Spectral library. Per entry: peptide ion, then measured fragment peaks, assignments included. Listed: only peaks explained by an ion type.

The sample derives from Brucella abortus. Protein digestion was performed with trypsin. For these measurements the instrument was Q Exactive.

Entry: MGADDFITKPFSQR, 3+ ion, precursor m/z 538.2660
m/z: 976.562; rel: 20; assignment: y8
m/z: 863.475; rel: 67; assignment: y7
m/z: 762.427; rel: 19; assignment: y6
m/z: 741.377; rel: 25; assignment: y13^2+
m/z: 634.333; rel: 100; assignment: y5
m/z: 189.070; rel: 15; assignment: b2
m/z: 175.120; rel: 17; assignment: y1
m/z: 120.081; rel: 17; assignment: immonium F
ID confidence: 0.99

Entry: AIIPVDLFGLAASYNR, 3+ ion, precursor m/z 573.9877
m/z: 1226.615; rel: 31; assignment: y11
m/z: 1111.583; rel: 13; assignment: y10
m/z: 998.508; rel: 36; assignment: y9
m/z: 926.536; rel: 8; assignment: b9
m/z: 681.332; rel: 100; assignment: y6
m/z: 610.296; rel: 99; assignment: y5
m/z: 539.259; rel: 40; assignment: y4
m/z: 452.230; rel: 15; assignment: y3
m/z: 425.240; rel: 42; assignment: int IPVD
m/z: 312.157; rel: 72; assignment: int PVD
m/z: 197.129; rel: 15; assignment: int PV
m/z: 185.129; rel: 65; assignment: b2
m/z: 169.135; rel: 29; assignment: int PV-CO
m/z: 157.134; rel: 71; assignment: a2
m/z: 120.082; rel: 15; assignment: immonium F
ID confidence: 0.99

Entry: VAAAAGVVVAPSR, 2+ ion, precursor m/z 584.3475
m/z: 997.582; rel: 29; assignment: y11
m/z: 926.542; rel: 35; assignment: y10
m/z: 855.508; rel: 63; assignment: y9
m/z: 784.469; rel: 100; assignment: y8
m/z: 727.448; rel: 23; assignment: y7
m/z: 628.379; rel: 77; assignment: y6
m/z: 540.314; rel: 10; assignment: b7
m/z: 529.310; rel: 40; assignment: y5
m/z: 441.244; rel: 12; assignment: b6
m/z: 359.203; rel: 14; assignment: y3
m/z: 313.188; rel: 19; assignment: b4
m/z: 268.165; rel: 7; assignment: int VAP
m/z: 242.150; rel: 41; assignment: b3
m/z: 228.135; rel: 7; assignment: int AGV
m/z: 214.119; rel: 19; assignment: int AAA
m/z: 171.113; rel: 42; assignment: b2
ID confidence: 0.99

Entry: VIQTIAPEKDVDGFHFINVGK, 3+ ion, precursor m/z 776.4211
m/z: 1347.664; rel: 28; assignment: y12
m/z: 1058.046; rel: 23; assignment: y19^2+
m/z: 1049.529; rel: 24; assignment: y19-NH3^2+
m/z: 1018.548; rel: 26; assignment: y9
m/z: 994.013; rel: 31; assignment: y18^2+
m/z: 886.954; rel: 56; assignment: y16^2+
m/z: 851.438; rel: 70; assignment: y15^2+
m/z: 814.455; rel: 29; assignment: y7
m/z: 738.387; rel: 34; assignment: y13^2+
m/z: 677.401; rel: 24; assignment: y6
m/z: 530.329; rel: 22; assignment: y5
m/z: 442.268; rel: 22; assignment: b4
m/z: 424.257; rel: 33; assignment: b4-H2O
m/z: 417.246; rel: 33; assignment: y4
m/z: 341.218; rel: 24; assignment: b3
m/z: 286.176; rel: 55; assignment: y3-NH3
m/z: 213.160; rel: 44; assignment: b2
m/z: 204.136; rel: 40; assignment: y2
m/z: 185.165; rel: 100; assignment: a2
m/z: 129.103; rel: 24; assignment: y1-H2O
ID confidence: 0.99

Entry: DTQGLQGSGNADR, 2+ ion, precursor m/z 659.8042
m/z: 974.469; rel: 63; assignment: y10
m/z: 957.439; rel: 5; assignment: y10-NH3
m/z: 917.443; rel: 12; assignment: y9
m/z: 804.363; rel: 77; assignment: y8
m/z: 787.334; rel: 23; assignment: y8-NH3
m/z: 786.347; rel: 9; assignment: y8-H2O
m/z: 676.306; rel: 100; assignment: y7
m/z: 619.279; rel: 16; assignment: y6
m/z: 542.758; rel: 9; assignment: y11-H2O^2+
m/z: 532.248; rel: 13; assignment: y5
m/z: 402.163; rel: 32; assignment: b4
m/z: 327.130; rel: 12; assignment: b3-H2O
m/z: 299.172; rel: 4; assignment: int QGL
m/z: 230.112; rel: 5; assignment: int TQ
m/z: 217.084; rel: 4; assignment: b2
m/z: 189.087; rel: 4; assignment: a2
m/z: 186.088; rel: 5; assignment: int QG
m/z: 175.119; rel: 30; assignment: y1
ID confidence: 0.99